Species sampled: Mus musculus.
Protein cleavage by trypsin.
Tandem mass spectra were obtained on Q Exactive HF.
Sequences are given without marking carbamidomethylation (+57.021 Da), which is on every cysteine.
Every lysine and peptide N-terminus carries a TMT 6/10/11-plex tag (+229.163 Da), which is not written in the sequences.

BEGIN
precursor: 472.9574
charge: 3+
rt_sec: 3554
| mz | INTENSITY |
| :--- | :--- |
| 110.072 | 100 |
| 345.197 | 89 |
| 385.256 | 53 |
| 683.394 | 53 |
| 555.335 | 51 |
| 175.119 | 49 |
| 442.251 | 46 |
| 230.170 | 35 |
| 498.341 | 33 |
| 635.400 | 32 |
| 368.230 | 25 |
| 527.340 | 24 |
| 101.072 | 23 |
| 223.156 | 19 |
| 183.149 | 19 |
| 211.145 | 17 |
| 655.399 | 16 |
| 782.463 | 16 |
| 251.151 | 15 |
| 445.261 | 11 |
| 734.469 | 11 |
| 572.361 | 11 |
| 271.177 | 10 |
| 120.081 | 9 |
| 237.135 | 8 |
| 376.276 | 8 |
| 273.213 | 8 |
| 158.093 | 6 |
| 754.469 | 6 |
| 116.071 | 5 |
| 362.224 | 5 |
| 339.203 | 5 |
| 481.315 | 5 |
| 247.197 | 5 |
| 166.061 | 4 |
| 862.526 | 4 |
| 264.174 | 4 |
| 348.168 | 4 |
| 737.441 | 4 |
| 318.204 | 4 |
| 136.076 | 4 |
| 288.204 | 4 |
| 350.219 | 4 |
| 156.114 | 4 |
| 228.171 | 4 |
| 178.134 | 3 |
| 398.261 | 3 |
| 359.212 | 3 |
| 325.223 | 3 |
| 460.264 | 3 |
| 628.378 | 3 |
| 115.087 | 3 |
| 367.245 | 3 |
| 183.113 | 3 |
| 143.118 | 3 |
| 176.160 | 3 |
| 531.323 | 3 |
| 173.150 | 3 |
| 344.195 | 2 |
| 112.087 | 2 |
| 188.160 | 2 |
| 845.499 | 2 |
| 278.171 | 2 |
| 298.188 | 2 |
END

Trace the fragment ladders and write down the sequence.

Neutral mass 1415.850 Da (precursor m/z 472.9574, 3+).

y series, read from the C-terminus, starting from water plus a proton (19.018):
y1 175.119: +156.101 = R
y2 288.204: +113.085 = L/I
y3 385.256: +97.052 = P
y4 498.341: +113.085 = L/I
y5 635.400: +137.059 = H
y6 734.469: +99.069 = V
y7 862.526: +128.057 = Q
From the last y ion up to MH+: 554.33 = a stretch of undetermined residues

Reading the b ions from the N-terminus, with a proton (1.007) as the start:
b1 345.197: +344.190 = D with the terminal +229.16
b2 442.251: +97.054 = P
b3 555.335: +113.084 = L/I
b4 683.394: +128.059 = Q
b5 782.463: +99.069 = V

DPLQVHLPLR is the matched peptide, and its calculated mass is 1415.845 Da. Caveat: nothing in these steps tells L from I.

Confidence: confident
Assignments: {"y1": 175.12, "y2": 288.20, "y3": 385.26, "y4": 498.34, "y5": 635.40, "y5²⁺": 318.20, "y6": 734.47, "y7": 862.53, "b1": 345.20, "b2": 442.25, "b3": 555.34, "b4": 683.39, "b5": 782.46, "b6²⁺": 460.26, "y1-NH3": 158.09, "y2-NH3": 271.18, "y3-H2O": 367.25, "y3-NH3": 368.23, "y4-NH3": 481.32, "y7-NH3": 845.50, "a3": 527.34, "a4": 655.40, "a5": 754.47, "internal-PL-CO": 183.15, "internal-PL": 211.15, "internal-HL-CO": 223.16, "internal-VH": 237.14, "internal-HL": 251.15, "internal-PLQ": 339.20, "internal-VHL": 350.22, "immonium Q": 101.07, "immonium H": 110.07, "immonium R-NH3": 112.09, "intact tag": 230.17}